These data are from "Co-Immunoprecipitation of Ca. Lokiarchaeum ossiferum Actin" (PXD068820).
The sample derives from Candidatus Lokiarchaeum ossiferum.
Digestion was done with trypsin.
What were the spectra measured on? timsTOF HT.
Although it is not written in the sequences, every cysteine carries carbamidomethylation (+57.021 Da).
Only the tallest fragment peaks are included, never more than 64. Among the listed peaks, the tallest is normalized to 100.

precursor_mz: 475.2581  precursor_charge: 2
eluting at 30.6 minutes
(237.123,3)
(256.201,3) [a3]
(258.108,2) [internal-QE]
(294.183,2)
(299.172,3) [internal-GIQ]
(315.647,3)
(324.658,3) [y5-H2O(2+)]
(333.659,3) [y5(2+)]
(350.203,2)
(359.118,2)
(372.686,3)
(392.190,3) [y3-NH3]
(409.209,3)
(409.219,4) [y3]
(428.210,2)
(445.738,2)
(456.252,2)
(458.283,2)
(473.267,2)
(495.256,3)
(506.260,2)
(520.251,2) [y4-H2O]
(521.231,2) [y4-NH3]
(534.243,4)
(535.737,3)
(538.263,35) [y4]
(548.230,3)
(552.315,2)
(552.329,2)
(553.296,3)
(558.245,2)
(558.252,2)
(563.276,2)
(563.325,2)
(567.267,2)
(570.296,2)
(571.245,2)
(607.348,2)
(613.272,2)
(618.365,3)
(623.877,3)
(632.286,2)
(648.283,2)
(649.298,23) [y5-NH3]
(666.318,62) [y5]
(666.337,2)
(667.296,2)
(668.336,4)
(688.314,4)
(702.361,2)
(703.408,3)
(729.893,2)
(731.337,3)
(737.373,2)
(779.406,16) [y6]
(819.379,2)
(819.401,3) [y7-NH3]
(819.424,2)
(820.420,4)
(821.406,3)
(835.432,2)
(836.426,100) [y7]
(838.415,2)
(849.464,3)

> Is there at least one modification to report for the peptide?
No modification to report.

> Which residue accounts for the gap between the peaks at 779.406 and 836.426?
gap=57.020; residue=glycine (G); residue mass=57.021

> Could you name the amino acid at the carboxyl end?
Arginine, R.

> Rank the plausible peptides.
LGIQEYAR - confident

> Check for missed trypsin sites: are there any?
None were missed.

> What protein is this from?
Uncharacterized protein (NEF87_003947, A0ABY6HZA1), residues 245 to 252.

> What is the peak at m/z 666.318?
m/z 666.318 is assigned as y5, that is, the last 5 residues (QEYAR), charge 1+.

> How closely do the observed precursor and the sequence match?
The error is -1.3 ppm relative to the theoretical m/z of 475.2587.